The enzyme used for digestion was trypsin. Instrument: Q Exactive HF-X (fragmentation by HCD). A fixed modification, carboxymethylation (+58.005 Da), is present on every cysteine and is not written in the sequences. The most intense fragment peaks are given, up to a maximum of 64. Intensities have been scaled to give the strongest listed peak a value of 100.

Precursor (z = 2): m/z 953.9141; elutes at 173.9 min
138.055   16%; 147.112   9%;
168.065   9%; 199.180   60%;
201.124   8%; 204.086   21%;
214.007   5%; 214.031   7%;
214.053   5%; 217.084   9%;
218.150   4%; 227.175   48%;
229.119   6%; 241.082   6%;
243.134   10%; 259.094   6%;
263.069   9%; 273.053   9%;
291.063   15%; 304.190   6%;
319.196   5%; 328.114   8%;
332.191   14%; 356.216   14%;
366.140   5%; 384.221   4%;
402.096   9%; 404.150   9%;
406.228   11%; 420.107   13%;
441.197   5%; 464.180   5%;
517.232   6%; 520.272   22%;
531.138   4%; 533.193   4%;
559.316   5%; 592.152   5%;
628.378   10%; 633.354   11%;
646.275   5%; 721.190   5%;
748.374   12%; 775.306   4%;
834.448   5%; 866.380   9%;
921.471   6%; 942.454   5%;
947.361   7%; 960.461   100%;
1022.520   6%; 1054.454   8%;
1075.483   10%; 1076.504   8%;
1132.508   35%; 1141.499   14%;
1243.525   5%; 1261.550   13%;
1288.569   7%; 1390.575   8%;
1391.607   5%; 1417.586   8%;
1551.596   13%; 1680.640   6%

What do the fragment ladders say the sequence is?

The neutral mass is 1905.814 Da for the 2+ precursor at m/z 953.9141.

From the C-terminus, the y series, with water plus one proton (19.018) as its origin:
y1 147.112: +128.094 = K
y2 218.150: +71.038 = A
y3 319.196: +101.046 = T
y4 406.228: +87.032 = S
y5 520.272: +114.044 = N
y6 633.354: +113.082 = L/I
y7 748.374: +115.020 = D
y9 960.461: +212.087 = a gap that fits D + P (order open)
y10 1075.483: +115.022 = D
y11 1132.508: +57.025 = G
y12 1261.550: +129.042 = E
y13 1390.575: +129.025 = E
y14 1551.596: +161.021 = C(+58.01)
y15 1680.640: +129.044 = E
Remainder from the last y ion to MH+: 226.18 = possibly L/I + L/I

Reading the b ions from the N-terminus, with a proton (1.007) as the start:
b2 227.175: +226.168 = possibly L/I + L/I
b3 356.216: +129.041 = E
b4 517.232: +161.016 = C(+58.01)
b5 646.275: +129.043 = E
b6 775.306: +129.031 = E
b8 947.361: +172.055 = a gap that fits D + G (order open)

That gives [226.168 Da]ECEEGD[212.087 Da]DLNSTAK; these steps do not settle the rest. L = Leu or Ile.

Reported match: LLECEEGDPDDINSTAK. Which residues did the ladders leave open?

226.168 = LL (calculated 226.168)
212.087 = PD (calculated 212.080)
Total: 1905.815 Da calculated, 1905.814 Da from the precursor.

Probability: 99%
Ion assignments:
- y1, 147.112
- y2, 218.150
- y3, 319.196
- y4, 406.228
- y5, 520.272
- y6, 633.354
- y7, 748.374
- y9, 960.461
- y10, 1075.483
- y11, 1132.508
- y12, 1261.550
- y13, 1390.575
- y14, 1551.596
- y15, 1680.640
- b2, 227.175
- b3, 356.216
- b4, 517.232
- b5, 646.275
- b6, 775.306
- b8, 947.361
- y2-NH3, 201.124
- y9-H2O, 942.454
- y12-H2O, 1243.525
- a2, 199.180
- internal DI, 229.119
- internal EE-H2O, 241.082
- internal LE, 243.134
- internal EE, 259.094
- internal EC-CO, 263.069
- internal EC-H2O, 273.053
- internal EC, 291.063
- internal DPD, 328.114
- internal ECE-H2O, 402.096
- internal LEC, 404.150
- internal ECE, 420.107
- internal PDDI, 441.197
- internal LECE, 533.193